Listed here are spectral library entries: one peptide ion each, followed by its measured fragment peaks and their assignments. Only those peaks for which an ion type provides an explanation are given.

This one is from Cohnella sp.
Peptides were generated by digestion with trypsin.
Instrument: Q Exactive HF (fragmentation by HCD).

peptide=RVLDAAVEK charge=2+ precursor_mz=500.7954
(102.056;28) <E immonium>
(129.103;85) <y1-H2O>
(130.087;51) <y1-NH3>
(147.113;100) <y1>
(171.113;5) <internal AV>
(258.145;50) <y2-H2O>
(276.156;48) <y2>
(313.686;6) <b6++>
(375.225;11) <y3>
(484.288;37) <b4>
(491.784;11) <precursor-H2O++>
(492.289;13) <precursor-H2O++ isotope>
(517.300;18) <y5>
(555.327;14) <b5>
(598.367;6) <a6>
(626.363;80) <b6>
(697.437;37) <a7>
(725.432;78) <b7>
(826.482;13) <a8>
(854.474;55) <b8>
Conf.: very strong, 99%

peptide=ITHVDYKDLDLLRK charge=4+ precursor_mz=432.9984
(110.072;40) <H immonium>
(129.103;100) <y1-H2O>
(130.087;14) <y1-NH3>
(136.076;84) <Y immonium>
(147.113;19) <y1>
(187.145;29) <a2>
(199.181;49) <internal LL-CO>
(201.124;47) <internal DL-CO>
(215.139;17) <b2>
(227.176;19) <internal LL>
(229.118;16) <internal DL>
(237.136;13) <internal HV>
(239.114;57) <internal TH>
(265.195;62) <y4++>
(303.214;14) <y2>
(338.184;14) <internal THV>
(352.201;12) <b3>
(379.250;16) <y6++>
(388.565;69) <y9+++>
(416.303;38) <y3>
(436.766;32) <y7++>
(453.209;29) <internal THVD>
(500.810;33) <y8++>
(505.617;68) <y12+++>
(529.383;37) <y4>
(539.299;56) <y13+++>
(566.293;32) <b5>
(582.344;31) <y9++>
(639.858;22) <y10++>
(644.411;49) <y5>
(689.391;46) <y11++>
(757.496;19) <y6>
(872.519;28) <y7>
Conf.: very strong, 99%

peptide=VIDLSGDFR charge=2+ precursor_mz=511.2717
(120.081;19) <F immonium>
(158.093;2) <y1-NH3>
(173.129;2) <internal LS-CO>
(175.120;10) <y1>
(183.114;2) <internal LS-H2O>
(185.165;96) <a2>
(201.124;8) <internal LS>
(213.160;24) <b2>
(229.119;8) <internal ID>
(305.161;2) <y2-NH3>
(316.151;2) <internal DLS>
(322.188;49) <y2>
(328.187;23) <b3>
(494.235;9) <y4>
(581.268;27) <y5>
(694.352;24) <y6>
(791.365;4) <y7-H2O>
(792.354;3) <y7-NH3>
(809.379;100) <y7>
(922.464;9) <y8>
Conf.: very strong, 99%

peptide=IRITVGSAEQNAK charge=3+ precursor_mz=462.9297
(101.071;17) <Q immonium>
(102.056;51) <E immonium>
(129.103;100) <y1-H2O>
(130.087;45) <y1-NH3>
(147.113;81) <y1>
(443.228;17) <y4-NH3>
(460.252;20) <y4>
(466.314;15) <b4-H2O>
(484.327;46) <b4>
(555.400;21) <a5>
(571.284;14) <y5-H2O>
(583.393;20) <b5>
(589.297;47) <y5>
(640.412;24) <b6>
(660.334;26) <y6>
(727.453;16) <b7>
(747.366;16) <y7>
(804.384;15) <y8>
Conf.: very strong, 99%